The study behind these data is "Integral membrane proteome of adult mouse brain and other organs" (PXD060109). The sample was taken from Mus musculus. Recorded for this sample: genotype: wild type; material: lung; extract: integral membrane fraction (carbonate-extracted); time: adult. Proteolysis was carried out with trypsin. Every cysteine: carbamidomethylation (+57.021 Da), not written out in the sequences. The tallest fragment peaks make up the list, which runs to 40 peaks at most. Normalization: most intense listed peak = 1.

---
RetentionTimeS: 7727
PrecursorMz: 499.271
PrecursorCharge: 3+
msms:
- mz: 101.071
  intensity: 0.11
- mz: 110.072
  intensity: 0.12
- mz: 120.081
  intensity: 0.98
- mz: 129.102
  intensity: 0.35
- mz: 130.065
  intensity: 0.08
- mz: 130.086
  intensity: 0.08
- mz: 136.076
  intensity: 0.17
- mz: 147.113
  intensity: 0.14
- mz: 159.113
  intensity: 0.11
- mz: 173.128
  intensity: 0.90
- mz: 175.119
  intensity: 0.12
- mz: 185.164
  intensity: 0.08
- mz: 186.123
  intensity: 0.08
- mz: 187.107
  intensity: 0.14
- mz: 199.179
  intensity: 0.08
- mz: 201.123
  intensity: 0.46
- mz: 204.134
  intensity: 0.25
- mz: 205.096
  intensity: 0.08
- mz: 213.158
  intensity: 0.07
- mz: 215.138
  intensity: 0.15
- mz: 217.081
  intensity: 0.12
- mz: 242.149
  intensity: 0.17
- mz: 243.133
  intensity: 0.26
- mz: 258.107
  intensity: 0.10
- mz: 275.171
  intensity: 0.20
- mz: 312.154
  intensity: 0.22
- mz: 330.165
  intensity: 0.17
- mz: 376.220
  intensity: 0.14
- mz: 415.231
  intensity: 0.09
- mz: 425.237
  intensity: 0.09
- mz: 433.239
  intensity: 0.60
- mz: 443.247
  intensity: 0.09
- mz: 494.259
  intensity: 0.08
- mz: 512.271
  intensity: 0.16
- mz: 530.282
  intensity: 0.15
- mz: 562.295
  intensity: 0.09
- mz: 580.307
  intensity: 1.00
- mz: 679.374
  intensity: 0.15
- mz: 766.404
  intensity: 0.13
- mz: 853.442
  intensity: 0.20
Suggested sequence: TVLESISSVFGTAGK [firm, 98%]
Bond coverage: 12 of 14; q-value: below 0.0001; Source protein: 24-hydroxycholesterol 7-alpha-hydroxylase (Cyp39a1, Q9JKJ9); Position in protein: 299-313
Fragment assignments: F immonium at 120.081; y1-18 at 129.102; y1-17 at 130.086; y1 at 147.113; a2 at 173.128; int. VL-28 at 185.164; y2-18 at 186.123; y2-17 at 187.107; b2 at 201.123; y2 at 204.134; int. FG at 205.096; int. VL at 213.158; int. LE-28 at 215.138; int. ES at 217.081; int. LE at 243.133; y3 at 275.171; int. LES-18 at 312.154; int. LES at 330.165; y4 at 376.220; y5-18 at 415.231; b4-18 at 425.237; y5 at 433.239; b4 at 443.247; b5-18 at 512.271; b5 at 530.282; y6-18 at 562.295; y6 at 580.307; y7 at 679.374; y8 at 766.404; y9 at 853.442